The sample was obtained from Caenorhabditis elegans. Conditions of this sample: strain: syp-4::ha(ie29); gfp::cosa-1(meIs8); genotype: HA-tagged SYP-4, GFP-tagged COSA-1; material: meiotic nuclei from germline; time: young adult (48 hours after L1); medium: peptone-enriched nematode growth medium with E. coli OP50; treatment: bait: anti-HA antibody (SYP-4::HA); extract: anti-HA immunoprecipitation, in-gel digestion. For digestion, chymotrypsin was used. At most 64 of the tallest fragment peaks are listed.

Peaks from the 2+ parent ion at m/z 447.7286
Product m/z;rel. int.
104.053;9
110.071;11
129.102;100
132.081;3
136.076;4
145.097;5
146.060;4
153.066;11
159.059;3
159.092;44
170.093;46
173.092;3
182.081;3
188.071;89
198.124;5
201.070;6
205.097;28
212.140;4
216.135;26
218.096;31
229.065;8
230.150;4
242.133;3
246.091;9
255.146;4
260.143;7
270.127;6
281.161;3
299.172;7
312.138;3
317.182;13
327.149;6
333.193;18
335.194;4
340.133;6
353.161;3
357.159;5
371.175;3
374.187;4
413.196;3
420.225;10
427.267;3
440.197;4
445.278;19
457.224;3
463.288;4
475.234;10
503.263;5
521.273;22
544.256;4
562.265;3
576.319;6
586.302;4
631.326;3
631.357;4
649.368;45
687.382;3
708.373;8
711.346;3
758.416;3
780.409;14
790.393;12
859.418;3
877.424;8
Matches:
1. NMKTSKW, probability 99%
Formula: C39H63N11O11S
Calculated mass: 893.4429 Da
Mass error: -0.3 ppm
Share of listed intensity explained: 42%
Backbone bonds with an ion: 6 of 6
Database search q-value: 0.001
Order not fixed by the main ion series: none
Fragment ions: {"M immonium": 104.053, "W immonium": 159.092, "y1": 205.097, "a2": 218.096, "b2-NH3": 229.065, "b2": 246.091, "internal-KTS-H2O": 299.172, "internal-KTS": 317.182, "y2": 333.193, "b3-NH3": 357.159, "b3": 374.187, "y3": 420.225, "internal-KTSK": 445.278, "b4-H2O": 457.224, "b4": 475.234, "y4-H2O": 503.263, "y4": 521.273, "b5-H2O": 544.256, "b5": 562.265, "y5-H2O": 631.357, "y5": 649.368, "y6": 780.409}